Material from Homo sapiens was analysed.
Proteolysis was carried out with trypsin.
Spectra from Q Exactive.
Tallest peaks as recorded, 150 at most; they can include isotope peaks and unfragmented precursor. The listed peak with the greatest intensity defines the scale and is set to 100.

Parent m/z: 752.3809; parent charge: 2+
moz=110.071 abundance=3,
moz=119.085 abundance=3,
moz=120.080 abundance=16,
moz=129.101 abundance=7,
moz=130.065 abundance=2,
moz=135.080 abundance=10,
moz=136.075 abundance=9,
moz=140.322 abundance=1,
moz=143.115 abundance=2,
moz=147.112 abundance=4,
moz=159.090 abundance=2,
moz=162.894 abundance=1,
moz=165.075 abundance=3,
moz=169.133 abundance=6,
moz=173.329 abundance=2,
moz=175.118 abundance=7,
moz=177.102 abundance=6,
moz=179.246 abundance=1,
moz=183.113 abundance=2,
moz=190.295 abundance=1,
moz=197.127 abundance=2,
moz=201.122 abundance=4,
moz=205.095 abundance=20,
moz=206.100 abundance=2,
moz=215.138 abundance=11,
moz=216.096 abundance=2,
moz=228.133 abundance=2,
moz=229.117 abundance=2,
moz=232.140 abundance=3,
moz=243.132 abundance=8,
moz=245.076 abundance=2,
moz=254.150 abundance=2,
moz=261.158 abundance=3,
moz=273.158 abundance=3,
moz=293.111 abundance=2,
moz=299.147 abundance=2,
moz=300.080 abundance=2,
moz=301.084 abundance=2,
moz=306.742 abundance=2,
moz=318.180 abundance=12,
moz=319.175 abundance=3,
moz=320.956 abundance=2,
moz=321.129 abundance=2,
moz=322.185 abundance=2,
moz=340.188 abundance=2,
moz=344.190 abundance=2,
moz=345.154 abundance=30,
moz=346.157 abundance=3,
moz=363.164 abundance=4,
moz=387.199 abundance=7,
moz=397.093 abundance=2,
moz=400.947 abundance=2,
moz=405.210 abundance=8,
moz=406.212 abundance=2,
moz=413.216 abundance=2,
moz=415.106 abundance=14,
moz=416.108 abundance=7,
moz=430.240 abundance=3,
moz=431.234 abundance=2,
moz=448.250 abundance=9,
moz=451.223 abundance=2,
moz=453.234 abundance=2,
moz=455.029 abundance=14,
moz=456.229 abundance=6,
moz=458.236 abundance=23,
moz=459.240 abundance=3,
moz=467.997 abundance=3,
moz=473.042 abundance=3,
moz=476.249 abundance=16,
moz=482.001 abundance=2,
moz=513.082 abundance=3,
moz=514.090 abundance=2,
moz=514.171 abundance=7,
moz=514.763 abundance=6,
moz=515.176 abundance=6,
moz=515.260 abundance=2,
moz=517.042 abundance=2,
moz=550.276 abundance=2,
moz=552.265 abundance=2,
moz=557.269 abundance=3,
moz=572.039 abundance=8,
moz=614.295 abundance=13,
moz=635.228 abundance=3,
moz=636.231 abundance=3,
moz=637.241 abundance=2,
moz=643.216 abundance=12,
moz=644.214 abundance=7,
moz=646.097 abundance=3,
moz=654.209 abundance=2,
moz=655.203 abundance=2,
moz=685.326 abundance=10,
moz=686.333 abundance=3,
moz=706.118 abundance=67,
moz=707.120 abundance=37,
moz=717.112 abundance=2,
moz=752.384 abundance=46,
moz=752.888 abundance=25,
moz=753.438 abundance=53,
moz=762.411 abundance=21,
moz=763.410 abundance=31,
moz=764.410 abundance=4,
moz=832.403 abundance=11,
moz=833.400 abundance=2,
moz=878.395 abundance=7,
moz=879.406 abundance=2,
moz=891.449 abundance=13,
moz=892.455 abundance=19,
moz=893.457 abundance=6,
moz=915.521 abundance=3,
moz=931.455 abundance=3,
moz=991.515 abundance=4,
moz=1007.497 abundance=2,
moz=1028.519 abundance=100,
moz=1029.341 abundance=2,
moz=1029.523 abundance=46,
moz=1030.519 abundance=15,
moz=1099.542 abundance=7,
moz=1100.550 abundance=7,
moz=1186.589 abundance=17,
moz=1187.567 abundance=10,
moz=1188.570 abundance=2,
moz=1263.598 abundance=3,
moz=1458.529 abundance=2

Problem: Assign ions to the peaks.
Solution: 175.12 y1+, 232.14 y2+, 319.18 y3+, 456.23 y4+, 557.27 y5+, 614.30 y6+, 685.33 y7+, 832.40 y8+, 931.46 y9+, 1028.52 y10+, 514.76 y10++, 1099.54 y11+, 550.28 y11++, 1186.59 y12+, 205.10 b2+, 318.18 b3+, 405.21 b4+, 476.25 b5+, 387.20 b4-H2O+, 458.24 b5-H2O+, 177.10 a2+, 448.25 a5+, 752.38 prec++, 110.07 immonium H, 120.08 immonium F, 206.10 b2+ isotope, 406.21 b4+ isotope, 459.24 b5-H2O+ isotope, 686.33 y7+ isotope, 752.89 prec++ isotope, 833.40 y8+ isotope, 1029.52 y10+ isotope, 1030.52 y10+ 2nd isotope, 1100.55 y11+ isotope

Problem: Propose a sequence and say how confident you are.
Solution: GFLSAPVFAGTHSGR
Est. probability: 99%

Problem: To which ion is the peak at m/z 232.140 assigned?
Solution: Ion y2+ is the peak at m/z 232.140: the last 2 residues (GR), charge 1+.